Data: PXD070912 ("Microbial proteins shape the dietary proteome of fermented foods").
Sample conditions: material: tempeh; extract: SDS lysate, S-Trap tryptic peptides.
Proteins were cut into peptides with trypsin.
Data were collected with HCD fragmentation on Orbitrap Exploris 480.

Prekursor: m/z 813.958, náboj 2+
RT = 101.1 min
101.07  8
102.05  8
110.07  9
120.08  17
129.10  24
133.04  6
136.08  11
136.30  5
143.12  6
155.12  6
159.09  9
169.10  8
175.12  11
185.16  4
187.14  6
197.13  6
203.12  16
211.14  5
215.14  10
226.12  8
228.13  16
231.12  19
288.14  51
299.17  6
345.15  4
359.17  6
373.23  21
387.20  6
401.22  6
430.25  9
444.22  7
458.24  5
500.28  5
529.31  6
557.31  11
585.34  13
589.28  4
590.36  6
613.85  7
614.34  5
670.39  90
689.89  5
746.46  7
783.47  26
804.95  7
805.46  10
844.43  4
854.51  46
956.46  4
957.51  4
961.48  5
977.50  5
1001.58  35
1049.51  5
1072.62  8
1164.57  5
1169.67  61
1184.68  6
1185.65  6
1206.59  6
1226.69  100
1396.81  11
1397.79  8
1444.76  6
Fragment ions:
- y1, 175.12
- y3, 387.20
- y5, 557.31
- y6, 670.39
- y7, 783.47
- b3, 228.13
- b9, 844.43
- b10, 957.51
- a2, 143.12
- parent-H2O^2, 804.95
- parent-NH3^2, 805.46
Top candidate: GLGLLTSDSILAVDPR (fairly high, 90%)
Modified residues: none
Formula: C71H123N19O24
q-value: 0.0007
Observed mass: 1625.901 Da